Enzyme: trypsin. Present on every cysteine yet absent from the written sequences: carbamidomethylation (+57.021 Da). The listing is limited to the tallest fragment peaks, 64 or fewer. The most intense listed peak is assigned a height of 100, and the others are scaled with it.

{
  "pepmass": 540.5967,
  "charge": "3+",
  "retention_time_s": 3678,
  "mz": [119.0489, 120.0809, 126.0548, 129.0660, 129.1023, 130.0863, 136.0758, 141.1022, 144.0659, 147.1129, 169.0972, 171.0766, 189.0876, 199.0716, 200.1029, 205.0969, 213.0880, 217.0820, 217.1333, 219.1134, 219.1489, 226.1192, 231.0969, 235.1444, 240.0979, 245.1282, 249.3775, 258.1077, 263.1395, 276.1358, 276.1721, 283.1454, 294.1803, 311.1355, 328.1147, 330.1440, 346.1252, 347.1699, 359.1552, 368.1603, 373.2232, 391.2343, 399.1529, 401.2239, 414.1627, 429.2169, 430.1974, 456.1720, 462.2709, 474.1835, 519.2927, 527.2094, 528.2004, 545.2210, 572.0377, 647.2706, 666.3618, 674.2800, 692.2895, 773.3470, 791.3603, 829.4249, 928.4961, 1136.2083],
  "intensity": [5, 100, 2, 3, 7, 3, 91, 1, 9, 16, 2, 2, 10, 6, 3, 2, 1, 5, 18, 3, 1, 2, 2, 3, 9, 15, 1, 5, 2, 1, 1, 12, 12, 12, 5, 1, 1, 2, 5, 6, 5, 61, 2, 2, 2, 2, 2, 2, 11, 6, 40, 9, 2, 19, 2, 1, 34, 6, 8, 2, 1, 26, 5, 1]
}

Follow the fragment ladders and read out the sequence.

The 3+ precursor ion, m/z 540.5967, has neutral mass 1618.768 Da.

y series, read from the C-terminus, beginning at water plus a proton (19.018):
y1 147.1129: +128.0951 = K
y2 294.1803: +147.0674 = F
y3 391.2343: +97.0540 = P
y4 462.2709: +71.0366 = A
y5 519.2927: +57.0218 = G
y6 666.3618: +147.0691 = F
y7 829.4249: +163.0631 = Y
y8 928.4961: +99.0712 = V
Step from the last y ion to MH+: 691.28 = a gap that this step does not resolve

b series from the N-terminal end, starting value H+ (1.007):
b2 217.0820: +216.0747 = tentatively D + T, or E + S, order unknown
b3 346.1252: +129.0432 = E
b4 474.1835: +128.0583 = Q
b5 545.2210: +71.0375 = A
b6 692.2895: +147.0685 = F
b7 791.3603: +99.0708 = V

The steps fix [gap 216.0747]EQAFVYFGAPFK, where a mass stands for residues that they leave open.

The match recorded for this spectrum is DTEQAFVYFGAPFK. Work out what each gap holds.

216.0747 = DT (calculated 216.075)
Peptide mass: 1618.767 Da (calculated).

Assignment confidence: very high
Annotation: 120.0809 immonium F, 129.0660 internal GA, 129.1023 y1-H2O, 130.0863 y1-NH3, 136.0758 immonium Y, 141.1022 internal AP-CO, 147.1129 y1, 169.0972 internal AP, 189.0876 a2, 199.0716 b2-H2O, 200.1029 internal QA, 205.0969 internal FG, 213.0880 internal TE-H2O, 217.0820 b2, 217.1333 internal PF-CO, 219.1134 internal AF, 226.1192 internal GAP, 231.0969 internal TE, 235.1444 internal VY-CO, 240.0979 internal EQ-H2O, 245.1282 internal PF, 258.1077 internal EQ, 263.1395 internal VY, 276.1358 internal FGA, 276.1721 y2-H2O, 294.1803 y2, 328.1147 b3-H2O, 346.1252 b3, 347.1699 internal QAF, 359.1552 internal TEQ, 368.1603 internal YFG, 373.2232 y3-H2O, 391.2343 y3, 456.1720 b4-H2O, 462.2709 y4, 474.1835 b4, 519.2927 y5, 527.2094 b5-H2O, 545.2210 b5, 666.3618 y6, 674.2800 b6-H2O, 692.2895 b6, 773.3470 b7-H2O, 791.3603 b7, 829.4249 y7, 928.4961 y8